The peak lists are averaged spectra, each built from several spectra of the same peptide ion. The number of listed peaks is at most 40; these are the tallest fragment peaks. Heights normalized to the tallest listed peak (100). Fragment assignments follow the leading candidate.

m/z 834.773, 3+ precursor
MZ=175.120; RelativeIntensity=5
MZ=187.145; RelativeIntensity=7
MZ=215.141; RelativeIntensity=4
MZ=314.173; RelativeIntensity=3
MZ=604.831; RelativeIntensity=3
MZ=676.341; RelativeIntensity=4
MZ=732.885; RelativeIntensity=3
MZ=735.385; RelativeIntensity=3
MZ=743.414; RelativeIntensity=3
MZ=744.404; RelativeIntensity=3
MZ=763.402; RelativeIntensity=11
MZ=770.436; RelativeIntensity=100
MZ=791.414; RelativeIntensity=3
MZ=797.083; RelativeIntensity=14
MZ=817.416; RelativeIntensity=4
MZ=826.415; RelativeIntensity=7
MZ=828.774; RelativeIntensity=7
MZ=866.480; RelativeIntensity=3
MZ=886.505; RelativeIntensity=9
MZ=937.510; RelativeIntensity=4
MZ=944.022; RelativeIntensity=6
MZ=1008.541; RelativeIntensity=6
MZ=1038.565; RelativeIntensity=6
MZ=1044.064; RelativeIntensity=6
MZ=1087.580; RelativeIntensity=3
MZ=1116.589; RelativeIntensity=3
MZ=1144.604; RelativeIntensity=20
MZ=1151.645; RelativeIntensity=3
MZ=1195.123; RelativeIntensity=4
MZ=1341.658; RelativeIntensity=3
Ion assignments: y1+ (175.120) | y7+ (866.480) | y8+ (937.510) | y9+ (1038.565) | y10+ (1151.645) | y16++ (886.505) | y17++ (944.022) | y18++ (1008.541) | y19++ (1044.064) | y20++ (1087.580) | y21+++ (744.404) | y22++ (1144.604) | y22+++ (763.402) | y23++ (1195.123) | y23+++ (797.083) | b2+ (215.141) | b14++ (676.341) | b15++ (732.885) | a2+ (187.145) | precursor-H2O+++ (828.774)
Peptide call: LTGGSAEDAAKRGHLTASTVIQYR
Reliability: 99%
Modified residues: none
Chemical formula: C106H176N34O36
Theoretical neutral mass: 2501.2986 Da
Explained intensity: 49%
Cleavages seen: 13 of 23
Taxon: Escherichia coli

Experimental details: Sample origin: Escherichia coli. Peptide fragmentation: HCD.